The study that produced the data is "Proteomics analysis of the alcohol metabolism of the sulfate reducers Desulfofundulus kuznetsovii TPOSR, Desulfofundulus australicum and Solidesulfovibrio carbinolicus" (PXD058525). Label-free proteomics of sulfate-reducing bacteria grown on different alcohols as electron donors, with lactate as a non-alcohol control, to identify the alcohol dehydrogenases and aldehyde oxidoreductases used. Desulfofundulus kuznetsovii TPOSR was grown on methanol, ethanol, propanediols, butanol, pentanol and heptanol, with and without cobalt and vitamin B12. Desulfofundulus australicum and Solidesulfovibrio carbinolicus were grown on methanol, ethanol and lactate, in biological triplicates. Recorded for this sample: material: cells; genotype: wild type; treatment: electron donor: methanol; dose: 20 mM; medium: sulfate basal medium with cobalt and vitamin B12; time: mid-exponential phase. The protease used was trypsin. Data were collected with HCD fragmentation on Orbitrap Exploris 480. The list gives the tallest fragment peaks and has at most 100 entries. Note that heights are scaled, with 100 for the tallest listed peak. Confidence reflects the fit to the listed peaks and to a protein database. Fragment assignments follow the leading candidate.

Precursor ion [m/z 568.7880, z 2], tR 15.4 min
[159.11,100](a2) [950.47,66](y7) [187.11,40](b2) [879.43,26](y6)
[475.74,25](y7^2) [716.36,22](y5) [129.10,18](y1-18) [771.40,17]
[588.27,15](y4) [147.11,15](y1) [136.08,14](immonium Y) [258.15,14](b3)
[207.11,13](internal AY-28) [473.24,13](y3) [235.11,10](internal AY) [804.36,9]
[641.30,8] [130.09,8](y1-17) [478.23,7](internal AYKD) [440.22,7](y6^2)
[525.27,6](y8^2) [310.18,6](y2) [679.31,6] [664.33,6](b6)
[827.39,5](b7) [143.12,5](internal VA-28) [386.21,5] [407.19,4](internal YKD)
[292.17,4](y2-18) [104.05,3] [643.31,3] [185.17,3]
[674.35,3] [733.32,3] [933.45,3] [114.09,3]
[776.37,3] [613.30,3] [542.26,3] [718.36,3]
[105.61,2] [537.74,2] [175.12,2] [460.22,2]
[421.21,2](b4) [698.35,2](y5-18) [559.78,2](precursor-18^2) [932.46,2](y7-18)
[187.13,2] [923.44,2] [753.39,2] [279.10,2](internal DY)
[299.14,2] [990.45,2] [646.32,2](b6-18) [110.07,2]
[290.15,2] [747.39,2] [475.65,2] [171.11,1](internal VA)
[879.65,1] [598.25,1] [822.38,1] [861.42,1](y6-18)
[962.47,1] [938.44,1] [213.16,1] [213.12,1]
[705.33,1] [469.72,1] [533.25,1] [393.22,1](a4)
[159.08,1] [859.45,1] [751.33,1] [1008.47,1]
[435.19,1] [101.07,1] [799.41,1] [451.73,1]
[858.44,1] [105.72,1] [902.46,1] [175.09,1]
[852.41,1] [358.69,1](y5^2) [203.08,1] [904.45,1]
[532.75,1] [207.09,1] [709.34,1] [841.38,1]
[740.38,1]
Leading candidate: SVAYKDYYK - very high, 99%
Chemical formula: C54H77N11O16
Theoretical neutral mass: 1135.5550 Da
Error: +5.7 ppm
Explained intensity: 77%
Bond coverage: 8 of 8
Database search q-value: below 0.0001